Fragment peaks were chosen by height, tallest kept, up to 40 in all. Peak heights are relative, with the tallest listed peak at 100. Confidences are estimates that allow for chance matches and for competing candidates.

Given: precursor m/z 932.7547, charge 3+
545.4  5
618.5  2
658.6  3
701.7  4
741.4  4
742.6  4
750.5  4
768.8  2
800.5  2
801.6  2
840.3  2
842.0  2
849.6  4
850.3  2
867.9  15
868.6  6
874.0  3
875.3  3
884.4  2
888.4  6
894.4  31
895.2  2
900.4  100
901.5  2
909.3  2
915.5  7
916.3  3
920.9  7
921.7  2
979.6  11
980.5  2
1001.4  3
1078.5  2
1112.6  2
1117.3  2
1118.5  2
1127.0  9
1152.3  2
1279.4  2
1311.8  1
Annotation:
545.4  y5
658.6  y12^2+
750.5  y14^2+
800.5  y16-98^2+
849.6  y16^2+
867.9  b16^2+ or b17-98^2+
900.4  precursor-98^3+
915.5  b9-17
916.3  b9-17 isotope
979.6  b19-98^2+
1001.4  b10-98
1127.0  b21^2+
1152.3  y21^2+
Ranking:
1. TGTFSPQRGS[Phospho]PTPSPRPGS[Phospho]PVPGSER [0.35]
2. TGTFS[Phospho]PQRGSPTPSPRPGS[Phospho]PVPGSER [0.20]
3. TGTFSPQRGSPT[Phospho]PSPRPGS[Phospho]PVPGSER [0.15]
The peaks do not settle the modification site.
Observed mass: 2795.242 Da

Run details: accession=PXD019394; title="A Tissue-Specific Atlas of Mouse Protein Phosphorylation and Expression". Species: Mus musculus. Sample details: run type: fraction series; material: testis; extract: phosphopeptides, SCX-IMAC enrichment; fraction: 8. Proteins were digested with trypsin. The peptide ions were fragmented by CID; the mass spectrometer was LTQ Orbitrap. Fragment tolerance: 0.5 m/z.